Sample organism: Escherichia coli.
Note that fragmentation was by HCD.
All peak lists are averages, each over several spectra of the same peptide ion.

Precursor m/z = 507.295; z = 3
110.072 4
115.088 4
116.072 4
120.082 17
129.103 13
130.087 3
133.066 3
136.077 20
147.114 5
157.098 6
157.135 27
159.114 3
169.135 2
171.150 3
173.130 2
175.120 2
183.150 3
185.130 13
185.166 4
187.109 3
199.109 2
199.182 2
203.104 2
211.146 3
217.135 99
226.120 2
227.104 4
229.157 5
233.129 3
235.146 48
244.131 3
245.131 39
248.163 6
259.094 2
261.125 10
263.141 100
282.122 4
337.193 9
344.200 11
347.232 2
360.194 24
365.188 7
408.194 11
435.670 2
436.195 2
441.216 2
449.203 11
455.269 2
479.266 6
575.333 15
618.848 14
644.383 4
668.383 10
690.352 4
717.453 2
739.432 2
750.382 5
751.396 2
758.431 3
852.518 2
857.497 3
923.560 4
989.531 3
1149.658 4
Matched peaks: 739.432 -> y7; 852.518 -> y8; 923.560 -> y9; 1149.658 -> y11; 575.333 -> y11^2; 618.848 -> y12^2; 185.130 -> b2; 157.135 -> a2
Matches:
#1 ALVSPEAIGSLIVTK with a sodium ion in place of a proton (+21.982 Da); the site is not settled, 90%
From protein: Uncharacterized lipoprotein YedD (yedD, P31063)
Organism: Escherichia coli